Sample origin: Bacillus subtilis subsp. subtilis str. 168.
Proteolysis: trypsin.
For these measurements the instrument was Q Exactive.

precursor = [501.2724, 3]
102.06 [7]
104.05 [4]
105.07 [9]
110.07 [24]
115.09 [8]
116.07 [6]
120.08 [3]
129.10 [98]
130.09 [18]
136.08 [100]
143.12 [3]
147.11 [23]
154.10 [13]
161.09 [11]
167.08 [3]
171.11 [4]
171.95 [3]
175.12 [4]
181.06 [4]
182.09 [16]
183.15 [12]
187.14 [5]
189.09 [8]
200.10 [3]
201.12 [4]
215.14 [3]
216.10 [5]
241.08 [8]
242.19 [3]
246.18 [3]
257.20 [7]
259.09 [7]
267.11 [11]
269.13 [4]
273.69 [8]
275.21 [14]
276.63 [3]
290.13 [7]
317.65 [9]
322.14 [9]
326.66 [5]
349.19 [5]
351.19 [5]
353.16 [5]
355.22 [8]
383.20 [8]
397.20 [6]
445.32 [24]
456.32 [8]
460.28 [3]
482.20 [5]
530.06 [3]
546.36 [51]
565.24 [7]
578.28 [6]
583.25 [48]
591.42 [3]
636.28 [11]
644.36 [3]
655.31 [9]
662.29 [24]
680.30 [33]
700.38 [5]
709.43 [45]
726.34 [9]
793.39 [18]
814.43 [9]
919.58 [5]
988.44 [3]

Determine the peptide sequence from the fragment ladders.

Precursor m/z 501.2724 at 3+ works out to 1500.795 Da neutral mass.

Start at 19.018 (water plus a proton) and follow the y series from the C-terminus:
y1 147.11: +128.09 = K
y2 275.21: +128.10 = K
y4 445.32: +170.11 = a gap that could be A + V, or G + L/I
y5 546.36: +101.04 = T
y6 709.43: +163.07 = Y
MH+ exceeds the last y ion by 792.37, corresponding to a gap that this step does not resolve

Take a proton (1.007) as the start and read the b series from the N-terminus:
b2 216.10: +215.09 = a gap that could be N + T, or Q + S
b3 353.16: +137.06 = H
b4 482.20: +129.04 = E
b5 583.25: +101.05 = T
b6 680.30: +97.05 = P
b7 793.39: +113.09 = L/I

Partial sequence: {215.09}HETPLYT{170.11}KK. L is written for L/I.

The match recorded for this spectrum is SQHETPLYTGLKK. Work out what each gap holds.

215.09: SQ, 215.091 by calculation
170.11: GL, 170.106 by calculation
Whole peptide: calculated 1500.794 Da, measured 1500.795.

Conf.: 0.99
Fragment matches: y1 = 147.11, y2 = 275.21, y4 = 445.32, y5 = 546.36, y5++ = 273.69, y6 = 709.43, y6++ = 355.22, b2 = 216.10, b3 = 353.16, b4 = 482.20, b5 = 583.25, b6 = 680.30, b7 = 793.39, b7++ = 397.20, y1-H2O = 129.10, y1-NH3 = 130.09, y2-H2O = 257.20, b5-H2O = 565.24, b6-H2O = 662.29, int. GL-CO = 143.12, int. GL = 171.11, int. LK = 242.19, int. HE = 267.11, int. YTG = 322.14, imm(E) = 102.06, imm(H) = 110.07, imm(Y) = 136.08